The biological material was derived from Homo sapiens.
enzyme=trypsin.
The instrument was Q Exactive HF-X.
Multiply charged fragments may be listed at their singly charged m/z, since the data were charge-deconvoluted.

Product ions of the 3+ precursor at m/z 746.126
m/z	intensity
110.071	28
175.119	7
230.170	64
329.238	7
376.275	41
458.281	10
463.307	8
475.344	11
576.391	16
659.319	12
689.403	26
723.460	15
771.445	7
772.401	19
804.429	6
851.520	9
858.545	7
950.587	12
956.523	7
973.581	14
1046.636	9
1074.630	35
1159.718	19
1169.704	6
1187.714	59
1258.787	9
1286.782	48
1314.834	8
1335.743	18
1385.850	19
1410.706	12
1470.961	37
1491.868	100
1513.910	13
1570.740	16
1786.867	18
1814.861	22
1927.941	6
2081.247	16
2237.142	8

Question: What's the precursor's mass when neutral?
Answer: (m/z − 1.00728) × 3 = 2235.356 Da.

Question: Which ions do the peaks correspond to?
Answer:
376.28	y1
475.34	y2
576.39	y3
723.46	y4
851.52	y5
950.59	y6
973.58	b5
1074.63	b6
1187.71	b7
1286.78	b8
1385.85	b9
1513.91	b10
1169.70	b7-18
1046.64	a6
1159.72	a7
1258.79	a8
230.17	intact tag

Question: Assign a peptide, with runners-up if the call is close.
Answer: [TMT6plex]-SNK[TMT6plex]GQTLVVQFTVK[TMT6plex] (confidence 0.99)

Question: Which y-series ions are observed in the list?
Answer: y1, y2, y3, y4, y5 and y6.